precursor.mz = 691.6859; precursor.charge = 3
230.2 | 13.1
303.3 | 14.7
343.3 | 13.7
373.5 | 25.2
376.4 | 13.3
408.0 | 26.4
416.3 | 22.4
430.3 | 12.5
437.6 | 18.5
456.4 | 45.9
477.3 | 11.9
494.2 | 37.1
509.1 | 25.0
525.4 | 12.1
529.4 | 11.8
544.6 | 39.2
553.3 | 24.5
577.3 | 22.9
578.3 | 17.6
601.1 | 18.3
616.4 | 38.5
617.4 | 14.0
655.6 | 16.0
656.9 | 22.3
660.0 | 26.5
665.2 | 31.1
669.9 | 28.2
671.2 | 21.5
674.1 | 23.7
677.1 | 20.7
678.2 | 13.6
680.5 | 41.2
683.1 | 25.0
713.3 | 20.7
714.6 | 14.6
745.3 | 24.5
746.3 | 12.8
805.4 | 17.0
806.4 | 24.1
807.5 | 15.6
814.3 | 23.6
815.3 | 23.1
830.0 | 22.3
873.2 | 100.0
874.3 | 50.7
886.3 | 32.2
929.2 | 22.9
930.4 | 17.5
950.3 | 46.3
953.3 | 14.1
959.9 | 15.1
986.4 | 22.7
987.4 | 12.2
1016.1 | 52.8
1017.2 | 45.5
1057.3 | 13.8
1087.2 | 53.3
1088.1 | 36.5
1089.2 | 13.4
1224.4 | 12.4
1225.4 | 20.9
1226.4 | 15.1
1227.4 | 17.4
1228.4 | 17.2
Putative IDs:
  (tmt)-ILC(cam)EQIASDTC(cam)HLQR 0.99
Precursor mass error: +0.6 ppm
Protein: NACHT, LRR and PYD domains-containing protein 2 (NLRP2, Q9NX02)
Location: 718-732
Precursor neutral mass: 2072.036 Da
Interpreted peaks:
| m/z | ion |
|---|---|
| 873.2 | b5 |
| 1087.2 | y9 |
| 1016.1 | y8 |
| 874.3 | b5 iso1 |
| 950.3 | b14^2 |
| 456.4 | b2 |
| 680.5 | b10^2 |
| 544.6 | y9^2 |
| 616.4 | b3 |
| 1088.1 | y9 iso1 |
| 886.3 | b13^2 |
| 665.2 | y11^2 |
| 509.1 | y8^2 |
| 553.3 | y4 |
| 745.3 | b4 |
| 814.3 | y6 |
| 929.2 | y7 |
| 986.4 | b6 |
| 416.3 | y3 |
| 713.3 | y5 |
| 601.1 | y10^2 |
| 303.3 | y2 |
| 617.4 | b3 iso1 |
| 1057.3 | b7 |
| 343.3 | b1 |
| 746.3 | b4 iso1 |
| 987.4 | b6 iso1 |
| 529.4 | b7^2 |

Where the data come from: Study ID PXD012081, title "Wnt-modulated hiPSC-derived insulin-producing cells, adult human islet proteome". Sample organism: Homo sapiens. Protease for the digest: trypsin. Note that the data were acquired on Orbitrap Fusion with CID fragmentation. Fragment tolerance: 0.5 m/z.